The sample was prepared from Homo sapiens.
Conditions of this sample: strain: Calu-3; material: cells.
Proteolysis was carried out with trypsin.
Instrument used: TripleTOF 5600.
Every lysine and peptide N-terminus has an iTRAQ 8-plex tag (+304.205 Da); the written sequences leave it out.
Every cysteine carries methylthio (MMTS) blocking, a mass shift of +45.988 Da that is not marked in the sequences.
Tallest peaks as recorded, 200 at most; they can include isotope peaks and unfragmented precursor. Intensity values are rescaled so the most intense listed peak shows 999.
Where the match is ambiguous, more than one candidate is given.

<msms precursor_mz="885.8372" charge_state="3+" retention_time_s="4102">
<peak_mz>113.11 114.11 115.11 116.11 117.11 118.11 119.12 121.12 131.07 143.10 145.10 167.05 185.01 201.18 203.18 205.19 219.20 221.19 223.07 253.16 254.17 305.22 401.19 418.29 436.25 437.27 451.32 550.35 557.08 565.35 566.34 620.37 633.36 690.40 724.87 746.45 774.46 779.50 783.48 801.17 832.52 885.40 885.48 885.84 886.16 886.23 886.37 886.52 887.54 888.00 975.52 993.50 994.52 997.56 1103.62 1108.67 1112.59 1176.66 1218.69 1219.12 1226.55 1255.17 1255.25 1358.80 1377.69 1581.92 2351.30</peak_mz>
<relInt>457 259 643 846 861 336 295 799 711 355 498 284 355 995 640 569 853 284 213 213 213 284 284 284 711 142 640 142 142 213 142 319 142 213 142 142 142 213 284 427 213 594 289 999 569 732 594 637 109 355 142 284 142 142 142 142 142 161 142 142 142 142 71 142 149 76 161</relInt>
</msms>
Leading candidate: MLAEDELRDAVLLVFANK - 90%
Theoretical neutral mass: 2654.4927 Da
Precursor error: -1.1 ppm
Bond coverage: 7 of 17
Assignments: 451.32 y1 +K, 565.35 y2 +N, 436.25 b1 +M, 620.37 b3 +LA, 993.50 b6 +EDE, 1377.69 b9 +LRD, 724.87 b10++ +A, 887.54 y13-H2O++, 888.00 y13-NH3++, 885.84 precursor+++, 113.11 tag reporter, 114.11 tag reporter, 115.11 tag reporter, 116.11 tag reporter, 117.11 tag reporter, 118.11 tag reporter, 119.12 tag reporter, 121.12 tag reporter, 886.16 precursor+++ isotope